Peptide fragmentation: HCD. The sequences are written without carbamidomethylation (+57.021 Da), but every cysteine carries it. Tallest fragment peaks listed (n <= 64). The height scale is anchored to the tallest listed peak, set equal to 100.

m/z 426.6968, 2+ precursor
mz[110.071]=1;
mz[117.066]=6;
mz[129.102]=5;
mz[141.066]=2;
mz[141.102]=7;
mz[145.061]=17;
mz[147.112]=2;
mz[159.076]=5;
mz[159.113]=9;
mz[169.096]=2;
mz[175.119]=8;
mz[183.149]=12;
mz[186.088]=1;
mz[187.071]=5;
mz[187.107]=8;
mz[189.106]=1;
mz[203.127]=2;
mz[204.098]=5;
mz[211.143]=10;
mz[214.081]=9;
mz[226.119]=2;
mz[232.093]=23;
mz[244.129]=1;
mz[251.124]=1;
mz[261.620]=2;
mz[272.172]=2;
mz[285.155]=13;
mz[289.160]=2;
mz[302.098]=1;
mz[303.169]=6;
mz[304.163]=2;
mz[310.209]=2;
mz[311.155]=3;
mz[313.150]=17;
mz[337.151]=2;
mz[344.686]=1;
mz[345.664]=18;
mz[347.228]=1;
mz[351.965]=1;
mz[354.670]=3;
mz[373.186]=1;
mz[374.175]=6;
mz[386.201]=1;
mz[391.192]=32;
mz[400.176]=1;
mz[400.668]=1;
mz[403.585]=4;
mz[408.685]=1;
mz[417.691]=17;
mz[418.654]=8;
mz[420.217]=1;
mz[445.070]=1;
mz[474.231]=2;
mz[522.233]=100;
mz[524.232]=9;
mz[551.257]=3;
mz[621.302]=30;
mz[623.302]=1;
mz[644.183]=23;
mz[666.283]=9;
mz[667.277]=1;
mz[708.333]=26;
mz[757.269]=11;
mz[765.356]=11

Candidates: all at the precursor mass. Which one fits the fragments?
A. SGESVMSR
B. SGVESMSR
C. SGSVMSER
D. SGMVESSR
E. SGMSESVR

SGSVMSER, listed as C.

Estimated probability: 99%
Assigned peaks:
ion	m/z
y4+	522.233
y3+	391.192
y5+	621.302
y6+	708.333
b3+	232.093
y6-H2O++	345.664
b4-H2O+	313.150
precursor-H2O++	417.691
b2+	145.061
y7+	765.356
internal-SV-CO	159.113
b3-H2O+	214.081
y1+	175.119
internal-SV	187.107
y7-H2O++	374.175
a2+	117.066
a3+	204.098
y6++	354.670
y5++	311.155
y4++	261.620
y2+	304.163
internal-GSV-H2O	226.119
internal-SV-H2O	169.096
internal-GSV	244.129
y3-H2O+	373.186